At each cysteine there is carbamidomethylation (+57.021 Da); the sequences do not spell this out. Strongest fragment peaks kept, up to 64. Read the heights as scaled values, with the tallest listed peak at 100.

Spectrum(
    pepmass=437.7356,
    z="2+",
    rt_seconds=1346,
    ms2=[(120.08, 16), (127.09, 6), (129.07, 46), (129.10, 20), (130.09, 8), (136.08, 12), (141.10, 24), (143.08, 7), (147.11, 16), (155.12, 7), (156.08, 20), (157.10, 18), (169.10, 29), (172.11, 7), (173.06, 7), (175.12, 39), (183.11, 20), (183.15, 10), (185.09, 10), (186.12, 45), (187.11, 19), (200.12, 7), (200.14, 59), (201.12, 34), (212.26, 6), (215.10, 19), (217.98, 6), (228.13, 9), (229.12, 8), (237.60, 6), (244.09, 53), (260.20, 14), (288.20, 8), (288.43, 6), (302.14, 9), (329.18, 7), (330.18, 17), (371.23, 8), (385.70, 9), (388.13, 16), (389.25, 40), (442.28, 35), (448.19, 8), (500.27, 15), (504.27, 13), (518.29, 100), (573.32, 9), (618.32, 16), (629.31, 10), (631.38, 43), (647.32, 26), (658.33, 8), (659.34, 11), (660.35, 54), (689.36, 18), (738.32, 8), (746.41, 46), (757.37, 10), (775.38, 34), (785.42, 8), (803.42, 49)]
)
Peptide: AGDLETLR
Conf.: confident, 99%
Mods: none | Chemical formula: C36H63N11O14 | Bond coverage: 7 of 7 | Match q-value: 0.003 | Protein: Outer membrane protein assembly factor BamA (bamA, P0A942) | Taxon: Escherichia coli | Precursor neutral mass: 873.457 Da | Order taken from the database: none
Assignments: 175.12 (y1); 288.20 (y2); 389.25 (y3); 518.29 (y4); 631.38 (y5); 746.41 (y6); 803.42 (y7); 129.07 (b2); 244.09 (b3); 785.42 (y7-H2O)

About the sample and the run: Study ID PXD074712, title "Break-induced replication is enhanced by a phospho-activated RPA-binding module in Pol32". The study covers Escherichia coli and Saccharomyces cerevisiae. Recorded for this sample: material: recombinant Trx-Pol32 RBM (aa 248-264) fusion protein expressed in E. coli; treatment: in vitro kinase reaction with TAP-tagged Cdc5. Proteins were proteolysed with trypsin. Measured on Orbitrap Exploris 480 (HCD).